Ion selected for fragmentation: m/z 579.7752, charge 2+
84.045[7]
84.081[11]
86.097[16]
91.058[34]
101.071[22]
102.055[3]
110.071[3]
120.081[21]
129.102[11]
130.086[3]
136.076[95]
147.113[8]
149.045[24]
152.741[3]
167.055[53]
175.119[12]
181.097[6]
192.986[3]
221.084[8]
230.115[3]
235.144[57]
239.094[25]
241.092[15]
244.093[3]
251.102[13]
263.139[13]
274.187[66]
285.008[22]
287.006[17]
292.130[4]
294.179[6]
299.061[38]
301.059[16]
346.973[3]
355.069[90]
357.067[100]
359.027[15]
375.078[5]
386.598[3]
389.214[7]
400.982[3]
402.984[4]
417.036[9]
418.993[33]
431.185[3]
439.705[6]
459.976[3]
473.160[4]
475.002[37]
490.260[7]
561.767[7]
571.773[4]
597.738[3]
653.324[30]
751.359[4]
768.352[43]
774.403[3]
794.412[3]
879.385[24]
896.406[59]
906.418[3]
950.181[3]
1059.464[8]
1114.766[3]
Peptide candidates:
  VYQDYTDVR (confidence 99%)
Chemical formula: C51H75N13O18
Calculated mass: 1157.5353 Da
Intensity explained: 39%
Backbone bonds with an ion: 8 of 8
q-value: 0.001
Observed mass: 1157.536 Da
Ion assignments: 136.076: immonium Y, 274.187: y2, 896.406: y7, 235.144: a2, 768.352: y6, 653.324: y5, 879.385: y7-17, 101.071: immonium Q, 263.139: b2, 175.119: y1, 1059.464: y8, 84.045: immonium Q-17, 389.214: y3, 490.260: y4, 439.705: y7-18^2

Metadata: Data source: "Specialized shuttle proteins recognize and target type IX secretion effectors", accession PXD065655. The sample was taken from Flavobacterium johnsoniae. Sample details: strain: CJ1827 (streptomycin-resistant derivative of ATCC 17061); material: cell lysate; medium: Casitone Yeast Extract (CYE); extract: anti-GFP co-immunoprecipitation after DSSO cross-linking. The digesting enzyme was trypsin. Spectra from Q Exactive Plus. Fragment m/z values are singly charged equivalents where a charge could be assigned, and as recorded otherwise.